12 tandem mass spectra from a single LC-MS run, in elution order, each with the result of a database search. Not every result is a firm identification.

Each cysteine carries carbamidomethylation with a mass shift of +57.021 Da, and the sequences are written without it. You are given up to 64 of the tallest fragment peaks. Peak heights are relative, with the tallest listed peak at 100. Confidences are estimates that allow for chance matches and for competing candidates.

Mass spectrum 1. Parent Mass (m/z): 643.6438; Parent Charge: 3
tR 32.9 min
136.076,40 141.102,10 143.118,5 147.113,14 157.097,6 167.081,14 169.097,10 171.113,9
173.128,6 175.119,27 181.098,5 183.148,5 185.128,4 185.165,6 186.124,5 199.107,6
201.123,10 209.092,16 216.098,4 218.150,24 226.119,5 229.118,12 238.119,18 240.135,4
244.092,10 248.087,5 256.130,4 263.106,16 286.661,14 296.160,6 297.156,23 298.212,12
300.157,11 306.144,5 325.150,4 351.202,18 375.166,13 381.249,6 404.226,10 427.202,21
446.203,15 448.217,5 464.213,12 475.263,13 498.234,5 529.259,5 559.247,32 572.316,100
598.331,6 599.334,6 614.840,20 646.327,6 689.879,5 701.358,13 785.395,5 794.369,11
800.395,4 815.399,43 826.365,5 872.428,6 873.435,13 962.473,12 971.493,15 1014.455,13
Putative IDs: {"EPPSAPASGYGVNEPAGTAR at M+1": 0.90}
Modifications: none
Formula: C82H126N24O30
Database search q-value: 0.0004
Protein match: MJ0042 family finger-like domain/tetratricopeptide repeat protein (MXAN_1942, Q1DAZ3)
Location: 373-392
Organism: Myxococcus xanthus
Precursor neutral mass: 1927.910 Da (M+1 peak)
Identified fragments:
mz,ion
136.076,imm Y
141.102,int AP-CO
157.097,int GV
169.097,int AP
175.119,y1
199.107,a2
209.092,b2-H2O
216.098,int ASG
226.119,int PAG
238.119,int PSA-H2O
240.135,int APA
244.092,int NE
256.130,int PSA
286.661,y6++
296.160,a3
306.144,b3-H2O
404.226,y4
464.213,b5-H2O
475.263,y5
572.316,y6
701.358,y7
794.369,b9
815.399,y8
971.493,y10
1014.455,b11

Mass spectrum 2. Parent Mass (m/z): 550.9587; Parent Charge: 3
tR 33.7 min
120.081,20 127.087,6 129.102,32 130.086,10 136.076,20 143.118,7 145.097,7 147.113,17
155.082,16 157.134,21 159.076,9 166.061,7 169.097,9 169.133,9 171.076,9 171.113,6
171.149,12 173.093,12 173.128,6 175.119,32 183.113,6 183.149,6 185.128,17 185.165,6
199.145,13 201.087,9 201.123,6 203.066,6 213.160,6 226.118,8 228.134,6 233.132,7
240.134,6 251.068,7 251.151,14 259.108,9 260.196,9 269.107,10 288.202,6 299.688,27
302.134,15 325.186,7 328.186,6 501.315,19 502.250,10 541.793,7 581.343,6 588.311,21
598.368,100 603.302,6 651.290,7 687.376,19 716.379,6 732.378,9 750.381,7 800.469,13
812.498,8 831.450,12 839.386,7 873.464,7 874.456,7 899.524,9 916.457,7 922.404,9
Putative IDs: {"LHN(deam)GNNTSTLPGAVVR": 0.60, "LHNGNN(deam)TSTLPGAVVR": 0.15, "LHNGN(deam)NTSTLPGAVVR": 0.15}
Protein match: Matrix-associated zinc metalloprotease FibA (fibA, Q1CZD2)
Location: 242-257
Organism: Myxococcus xanthus
Precursor neutral mass: 1649.854 Da
Identified fragments for the first candidate:
mz,ion
175.119,y1
226.118,int PGA
228.134,int GAV
251.151,b2
299.688,y6++
325.186,int PGAV
501.315,y5
581.343,y6-NH3
598.368,y6
651.290,b6
812.498,y8
899.524,y9
922.404,b9-H2O

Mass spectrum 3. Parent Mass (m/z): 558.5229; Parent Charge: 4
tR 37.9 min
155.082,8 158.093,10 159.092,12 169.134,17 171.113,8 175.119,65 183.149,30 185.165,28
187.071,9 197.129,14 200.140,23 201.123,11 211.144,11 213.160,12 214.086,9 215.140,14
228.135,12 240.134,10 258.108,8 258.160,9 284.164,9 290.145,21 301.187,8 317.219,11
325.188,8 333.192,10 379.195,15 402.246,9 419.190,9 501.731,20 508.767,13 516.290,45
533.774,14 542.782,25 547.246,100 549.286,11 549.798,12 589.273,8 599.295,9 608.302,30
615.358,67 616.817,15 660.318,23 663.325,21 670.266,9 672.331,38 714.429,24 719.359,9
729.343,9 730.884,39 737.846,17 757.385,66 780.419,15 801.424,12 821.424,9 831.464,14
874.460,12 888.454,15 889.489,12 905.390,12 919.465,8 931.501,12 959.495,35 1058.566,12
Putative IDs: {"EKLN(deam)HHPVQMQMPIGAEDR": 0.85, "EKLNHHPVQ(deam)MQMPIGAEDR": 0.05}
Modifications: deamidation on N4
Formula: C94H151N29O30S2
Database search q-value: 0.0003
Protein match: Elongation factor G 1 (fusA1, Q1D9P5)
Location: 156-174
Organism: Myxococcus xanthus
Precursor neutral mass: 2230.062 Da
Identified fragments for the first candidate:
mz,ion
158.093,y1-NH3
175.119,y1
240.134,b2-H2O
258.108,int GAE
290.145,y2
325.188,int PVQ
379.195,y7++
419.190,y3
533.774,b9-H2O++
542.782,b9++
547.246,y5
599.295,b10-H2O++
608.302,b10++
663.325,b11-H2O++
672.331,b11++
729.343,b12-NH3++
737.846,b12++
757.385,y7

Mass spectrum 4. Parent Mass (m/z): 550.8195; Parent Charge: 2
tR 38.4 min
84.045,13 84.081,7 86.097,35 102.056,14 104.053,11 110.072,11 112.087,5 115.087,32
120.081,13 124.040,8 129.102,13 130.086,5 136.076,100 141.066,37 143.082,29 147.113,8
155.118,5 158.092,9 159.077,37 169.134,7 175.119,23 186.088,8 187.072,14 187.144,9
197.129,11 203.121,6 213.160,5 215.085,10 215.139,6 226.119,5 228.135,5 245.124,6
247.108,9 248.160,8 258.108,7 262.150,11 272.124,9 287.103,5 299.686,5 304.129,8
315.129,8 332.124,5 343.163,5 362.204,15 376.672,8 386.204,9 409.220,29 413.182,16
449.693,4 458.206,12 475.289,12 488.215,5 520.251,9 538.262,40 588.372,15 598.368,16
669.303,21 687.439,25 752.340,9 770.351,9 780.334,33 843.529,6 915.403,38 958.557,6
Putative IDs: {"AAN(deam)GVVIINTK": 0.99}
Modifications: deamidation on N3
Formula: C48H85N13O16
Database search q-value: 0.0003
Protein match: TonB-dependent receptor (MXAN_4746, Q1D365)
Location: 228-238
Organism: Myxococcus xanthus
Precursor neutral mass: 1099.624 Da
Identified fragments:
mz,ion
84.081,imm K-NH3
86.097,imm L/I
115.087,a2
129.102,y1-H2O
130.086,y1-NH3
143.082,b2
147.113,y1
248.160,y2
258.108,b3
272.124,int N(deam)GV
315.129,b4
343.163,int AN(deam)GV
362.204,y3
475.289,y4
588.372,y5
687.439,y6
843.529,y8
958.557,y9

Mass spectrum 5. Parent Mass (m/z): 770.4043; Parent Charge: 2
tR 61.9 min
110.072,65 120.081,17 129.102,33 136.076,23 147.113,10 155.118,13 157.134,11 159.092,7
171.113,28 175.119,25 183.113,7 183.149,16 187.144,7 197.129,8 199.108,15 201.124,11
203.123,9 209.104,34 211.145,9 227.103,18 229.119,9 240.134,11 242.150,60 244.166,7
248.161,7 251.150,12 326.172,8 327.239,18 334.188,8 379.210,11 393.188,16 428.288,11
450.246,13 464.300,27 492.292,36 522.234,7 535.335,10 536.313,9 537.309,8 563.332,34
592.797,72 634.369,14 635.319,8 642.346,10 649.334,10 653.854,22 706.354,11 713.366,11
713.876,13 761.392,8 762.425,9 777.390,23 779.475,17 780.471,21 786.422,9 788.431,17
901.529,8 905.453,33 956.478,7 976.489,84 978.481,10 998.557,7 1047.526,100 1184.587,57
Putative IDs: {"LGAIHAAQAALESMR at M+1": 0.90}
Modifications: none
Formula: C65H111N21O20S
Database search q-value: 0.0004
Protein match: Na+/H+ antiporter (MXAN_5112, Q1D257)
Location: 414-428
Organism: Myxococcus xanthus
Precursor neutral mass: 1538.794 Da (M+1 peak)
Identified fragments:
mz,ion
110.072,imm H
171.113,b2
175.119,y1
209.104,int HA
242.150,b3
251.150,int IH
379.210,int GAIH
393.188,y3
464.300,a5
492.292,b5
522.234,y4
535.335,a6
563.332,b6
592.797,y11++
634.369,b7
635.319,y5
649.334,y12++
706.354,y6
713.366,y14++
761.392,p-NH3++
762.425,b8
777.390,y7
905.453,y8
976.489,y9
1047.526,y10
1184.587,y11

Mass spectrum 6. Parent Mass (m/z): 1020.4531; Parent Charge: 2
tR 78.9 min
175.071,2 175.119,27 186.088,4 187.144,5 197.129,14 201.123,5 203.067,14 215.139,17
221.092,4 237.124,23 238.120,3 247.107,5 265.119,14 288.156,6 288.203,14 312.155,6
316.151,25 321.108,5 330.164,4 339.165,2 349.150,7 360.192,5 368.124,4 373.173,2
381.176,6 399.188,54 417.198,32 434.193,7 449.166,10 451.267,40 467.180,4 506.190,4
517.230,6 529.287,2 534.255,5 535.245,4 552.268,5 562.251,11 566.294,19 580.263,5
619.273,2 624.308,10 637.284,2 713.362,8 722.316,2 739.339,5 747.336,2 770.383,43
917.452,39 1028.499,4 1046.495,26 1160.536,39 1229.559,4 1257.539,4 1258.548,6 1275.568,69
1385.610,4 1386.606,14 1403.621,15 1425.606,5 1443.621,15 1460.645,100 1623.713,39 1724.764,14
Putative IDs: {"SDITYGQN(deam)NEFGFDYLR": 0.98}
Modifications: deamidation on N8
Formula: C91H126N22O32
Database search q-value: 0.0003
Protein match: Protein translocase subunit SecA (secA, Q1D1H8)
Location: 172-188
Organism: Myxococcus xanthus
Precursor neutral mass: 2038.892 Da
Identified fragments:
mz,ion
175.071,a2
175.119,y1
186.088,int GQ
187.144,int IT-CO
197.129,int IT-H2O
203.067,b2
215.139,int IT
221.092,int YG
237.124,int TY-CO
247.107,int TY-H2O
265.119,int TY
288.156,a3
288.203,y2
312.155,int DIT-H2O
316.151,b3
330.164,int DIT
349.150,int YGQ
399.188,b4-H2O
417.198,b4
451.267,y3
506.190,int N(deam)NEF
552.268,a5
562.251,b5-H2O
566.294,y4
580.263,b5
619.273,b6-H2O
637.284,b6
713.362,y5
722.316,y12-NH3++
747.336,b7-H2O
770.383,y6
917.452,y7
1046.495,y8
1160.536,y9
1258.548,y10-NH3
1275.568,y10
1385.610,y11-H2O
1386.606,y11-NH3
1403.621,y11
1443.621,y12-NH3
1460.645,y12
1623.713,y13
1724.764,y14

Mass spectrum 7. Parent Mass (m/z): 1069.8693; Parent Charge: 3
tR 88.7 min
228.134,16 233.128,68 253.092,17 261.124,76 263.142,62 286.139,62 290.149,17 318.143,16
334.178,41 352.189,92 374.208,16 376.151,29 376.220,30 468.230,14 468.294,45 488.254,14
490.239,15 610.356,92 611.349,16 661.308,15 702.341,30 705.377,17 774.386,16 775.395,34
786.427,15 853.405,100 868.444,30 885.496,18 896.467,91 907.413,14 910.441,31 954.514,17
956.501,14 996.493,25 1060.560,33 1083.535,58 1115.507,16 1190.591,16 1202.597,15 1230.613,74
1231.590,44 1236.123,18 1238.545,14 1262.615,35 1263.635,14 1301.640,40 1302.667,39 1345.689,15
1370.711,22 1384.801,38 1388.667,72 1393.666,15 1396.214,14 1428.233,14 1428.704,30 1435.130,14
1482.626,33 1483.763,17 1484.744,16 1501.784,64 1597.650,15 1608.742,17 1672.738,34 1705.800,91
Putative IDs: {"GVEMPAGQHPVVVSLPGYSAFSQYTEVASAK at M+1": 0.90}
Modifications: none
Formula: C144H220N36O45S
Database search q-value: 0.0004
Protein match: PEGA domain-containing protein (MXAN_2482, Q1D9H1)
Location: 305-335
Organism: Myxococcus xanthus
Precursor neutral mass: 3206.586 Da (M+1 peak)
Identified fragments:
mz,ion
286.139,b3
318.143,int PGY
376.220,y4
490.239,y9-NH3++
705.377,y7
853.405,y16++
868.444,y8
907.413,b9
996.493,y9
1083.535,y10
1202.597,b12
1230.613,y11
1301.640,y12
1302.667,y25-H2O++
1370.711,b14-H2O
1388.667,y13
1483.763,b15-H2O
1484.744,b15-NH3
1501.784,b15
1608.742,y15
1705.800,y16

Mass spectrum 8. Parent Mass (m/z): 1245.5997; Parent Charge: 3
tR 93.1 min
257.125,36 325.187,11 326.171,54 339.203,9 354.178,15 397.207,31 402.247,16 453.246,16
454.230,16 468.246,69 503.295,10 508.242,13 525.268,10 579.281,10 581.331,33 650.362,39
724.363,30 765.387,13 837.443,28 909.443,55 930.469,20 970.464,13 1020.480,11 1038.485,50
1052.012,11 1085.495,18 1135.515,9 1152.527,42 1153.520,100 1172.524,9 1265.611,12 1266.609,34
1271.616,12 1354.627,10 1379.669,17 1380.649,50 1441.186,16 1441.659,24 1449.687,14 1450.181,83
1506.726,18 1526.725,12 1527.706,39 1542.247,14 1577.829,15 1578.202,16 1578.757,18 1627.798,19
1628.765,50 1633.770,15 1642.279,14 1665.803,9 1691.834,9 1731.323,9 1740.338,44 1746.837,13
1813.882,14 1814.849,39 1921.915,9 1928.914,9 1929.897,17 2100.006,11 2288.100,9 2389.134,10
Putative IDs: {"GAQPVEAAIPFEHTTSGLNSVTFN(deam)INEGSDFTGAVR": 0.60, "GAQPVEAAIPFEHTTSGLNSVTFNIN(deam)EGSDFTGAVR": 0.25, "GAQPVEAAIPFEHTTSGLN(deam)SVTFNINEGSDFTGAVR": 0.10}
Protein match: Lipoprotein (MXAN_4900, Q1D2R6)
Location: 138-173
Organism: Myxococcus xanthus
Precursor neutral mass: 3733.777 Da
Identified fragments for the first candidate:
mz,ion
257.125,b3
325.187,int QPV
326.171,int PVE
354.178,b4
397.207,int PVEA
402.247,y4
453.246,b5
454.230,int QPVE
468.246,int PVEAA
503.295,y5
581.331,int PVEAAI
650.362,y6
724.363,b8
765.387,y7
837.443,b9
909.443,y9
1020.480,y10-H2O
1038.485,y10
1135.515,y11-NH3
1152.527,y11
1265.611,y12
1380.649,y13
1441.186,y27-NH3++
1449.687,y27++
1527.706,y14
1628.765,y15
1731.323,b34++
1814.849,y17
1928.914,y18

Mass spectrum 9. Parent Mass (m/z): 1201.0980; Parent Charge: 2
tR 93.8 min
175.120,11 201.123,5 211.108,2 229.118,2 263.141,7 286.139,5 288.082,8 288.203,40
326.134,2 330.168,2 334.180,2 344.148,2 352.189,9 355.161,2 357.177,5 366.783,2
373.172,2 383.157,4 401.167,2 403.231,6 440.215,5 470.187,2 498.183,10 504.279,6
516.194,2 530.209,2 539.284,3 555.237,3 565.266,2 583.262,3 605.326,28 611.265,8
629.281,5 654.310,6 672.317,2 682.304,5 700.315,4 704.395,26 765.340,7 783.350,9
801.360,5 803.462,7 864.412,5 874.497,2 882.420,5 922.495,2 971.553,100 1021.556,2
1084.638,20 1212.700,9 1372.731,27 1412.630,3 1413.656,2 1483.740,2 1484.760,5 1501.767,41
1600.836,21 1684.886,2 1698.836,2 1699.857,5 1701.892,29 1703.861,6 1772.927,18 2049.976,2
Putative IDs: {"EVDN(deam)GLATVECQLPAVVTTDLR": 0.90, "EVDGN(deam)LATVECQLPAVVTTDLR": 0.05}
Modifications: deamidation on N4
Formula: C101H169N27O38S
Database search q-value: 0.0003
Protein match: Electron transfer flavoprotein subunit beta (etfB, Q1CZW6)
Location: 174-195
Organism: Myxococcus xanthus
Precursor neutral mass: 2400.181 Da
Identified fragments for the first candidate:
mz,ion
175.120,y1
201.123,a2
211.108,b2-H2O
229.118,b2
286.139,int N(deam)GL
288.082,int DN(deam)G
288.203,y2
326.134,b3-H2O
330.168,int TVE
344.148,b3
357.177,int N(deam)GLA
401.167,int DN(deam)GL
403.231,y3
498.183,b5-H2O
504.279,y4
516.194,b5
605.326,y5
611.265,b6-H2O
629.281,b6
672.317,a7
682.304,b7-H2O
700.315,b7
704.395,y6
783.350,b8-H2O
801.360,b8
803.462,y7
874.497,y8
882.420,b9-H2O
971.553,y9
1084.638,y10
1212.700,y11
1372.731,y12
1412.630,b13-H2O
1501.767,y13
1600.836,y14
1701.892,y15
1772.927,y16

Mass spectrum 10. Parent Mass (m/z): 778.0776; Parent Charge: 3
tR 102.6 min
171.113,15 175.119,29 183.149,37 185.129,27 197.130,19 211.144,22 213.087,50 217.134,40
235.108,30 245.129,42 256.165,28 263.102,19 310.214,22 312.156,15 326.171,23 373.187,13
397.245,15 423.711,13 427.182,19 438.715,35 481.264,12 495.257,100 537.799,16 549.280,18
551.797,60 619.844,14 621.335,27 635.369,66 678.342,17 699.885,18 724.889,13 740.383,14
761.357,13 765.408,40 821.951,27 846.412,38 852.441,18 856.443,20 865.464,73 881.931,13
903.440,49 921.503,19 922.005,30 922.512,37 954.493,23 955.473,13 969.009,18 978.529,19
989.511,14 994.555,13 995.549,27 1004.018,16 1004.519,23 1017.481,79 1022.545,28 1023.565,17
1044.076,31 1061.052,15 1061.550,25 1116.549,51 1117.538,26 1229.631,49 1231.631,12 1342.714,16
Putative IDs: {"LPDVDGALAHLLVNGPAELCTR at M+1": 0.99}
Modifications: only the fixed ones
Formula: C101H167N29O32S
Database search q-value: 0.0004
Protein match: Amidohydrolase domain protein (MXAN_5118, Q1D251)
Location: 332-353
Organism: Myxococcus xanthus
Precursor neutral mass: 2331.211 Da (M+1 peak)
Identified fragments:
mz,ion
175.119,y1
183.149,a2
211.144,b2
256.165,int ALA
312.156,int PDV
326.171,b3
423.711,y7++
427.182,int PDVD
495.257,b10++
549.280,y4
551.797,b11++
740.383,y13++
846.412,y7
852.441,b9
903.440,y8
989.511,b10
1017.481,y9
1061.052,y20++
1061.550,y20++ iso1
1116.549,y10
1229.631,y11
1342.714,y12

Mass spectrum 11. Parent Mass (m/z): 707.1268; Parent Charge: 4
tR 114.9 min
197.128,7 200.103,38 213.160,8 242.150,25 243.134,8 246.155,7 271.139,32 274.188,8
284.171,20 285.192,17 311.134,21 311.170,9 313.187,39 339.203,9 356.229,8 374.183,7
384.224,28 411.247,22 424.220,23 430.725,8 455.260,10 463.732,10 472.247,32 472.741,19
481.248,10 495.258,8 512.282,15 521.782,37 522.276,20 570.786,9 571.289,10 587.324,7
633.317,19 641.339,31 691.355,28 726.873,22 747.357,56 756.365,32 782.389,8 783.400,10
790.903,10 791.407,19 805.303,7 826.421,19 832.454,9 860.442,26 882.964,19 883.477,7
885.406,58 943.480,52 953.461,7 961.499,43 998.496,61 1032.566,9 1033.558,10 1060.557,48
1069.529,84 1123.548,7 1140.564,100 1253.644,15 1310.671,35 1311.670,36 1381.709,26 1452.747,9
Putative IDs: {"TRMPFNLTVLAQAAGLAALEDTEHVR at M+1": 0.99}
Modifications: none
Formula: C123H202N36O38S
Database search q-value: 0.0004
Protein match: Histidinol-phosphate aminotransferase (hisC, Q1D556)
Location: 250-275
Organism: Myxococcus xanthus
Precursor neutral mass: 2824.478 Da (M+1 peak)
Identified fragments:
mz,ion
200.103,int AQ
213.160,int VL
242.150,int AGL
243.134,int LE
271.139,int AQA
274.188,y2
313.187,int LAQ
374.183,b6++
384.224,int LAQA
411.247,y3
430.725,b7++
472.247,b8-H2O++
472.741,b8-NH3++
481.248,b8++
521.782,b9-H2O++
522.276,y4-H2O
570.786,y10++
571.289,y10++ iso1
587.324,b10++
633.317,b5
641.339,y5
691.355,y13++
726.873,y14++
747.357,b6
756.365,y6
782.389,y15-NH3++
790.903,y15++
791.407,y15++ iso1
826.421,y16++
832.454,a7
860.442,b7
882.964,y17++
885.406,y7
943.480,b8-H2O
961.499,b8
998.496,y8
1032.566,a9
1060.557,b9
1069.529,y9
1123.548,y10-NH3
1140.564,y10
1253.644,y11
1310.671,y12
1311.670,y12 iso1
1381.709,y13
1452.747,y14

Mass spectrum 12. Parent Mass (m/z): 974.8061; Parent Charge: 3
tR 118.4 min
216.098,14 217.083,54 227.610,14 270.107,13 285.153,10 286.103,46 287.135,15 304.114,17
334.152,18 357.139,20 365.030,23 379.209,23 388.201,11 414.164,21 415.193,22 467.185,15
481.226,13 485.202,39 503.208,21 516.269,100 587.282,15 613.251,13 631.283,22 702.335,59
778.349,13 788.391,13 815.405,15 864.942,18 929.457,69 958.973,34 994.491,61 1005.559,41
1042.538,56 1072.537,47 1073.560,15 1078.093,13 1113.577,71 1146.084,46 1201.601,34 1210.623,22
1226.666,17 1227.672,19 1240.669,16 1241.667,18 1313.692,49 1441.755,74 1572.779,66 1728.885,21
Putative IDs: {"SESAGAQFGVAGMGVMGASLALNIADHGFR at M+1": 0.98}
Modifications: none
Formula: C125H197N37O40S2
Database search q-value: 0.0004
Protein match: 6-phosphogluconate dehydrogenase, decarboxylating (gnd, Q1DDR1)
Location: 2-31
Organism: Myxococcus xanthus
Precursor neutral mass: 2921.396 Da (M+1 peak)
Identified fragments:
mz,ion
216.098,int SAG
217.083,b2
285.153,int GVAG
286.103,b3-H2O
287.135,int SAGA
304.114,b3
357.139,b4-H2O
379.209,y3
414.164,b5-H2O
485.202,b6-H2O
503.208,b6
516.269,y4
613.251,b7-H2O
631.283,y5
702.335,y6
815.405,y7
864.942,y17++
929.457,y8
958.973,y19++
994.491,y20++
1042.538,y9
1072.537,y22++
1113.577,y10
1146.084,y23++
1201.601,y24-NH3++
1226.666,y11
1227.672,y11 iso1
1313.692,y12
1441.755,y14
1572.779,y15
1728.885,y17

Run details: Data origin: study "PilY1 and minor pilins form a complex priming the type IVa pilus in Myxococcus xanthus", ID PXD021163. The origin of the sample is Myxococcus xanthus DK 1622. Sample conditions: strain: DK1622 derivative. Protease used: trypsin. The instrument used was Q Exactive.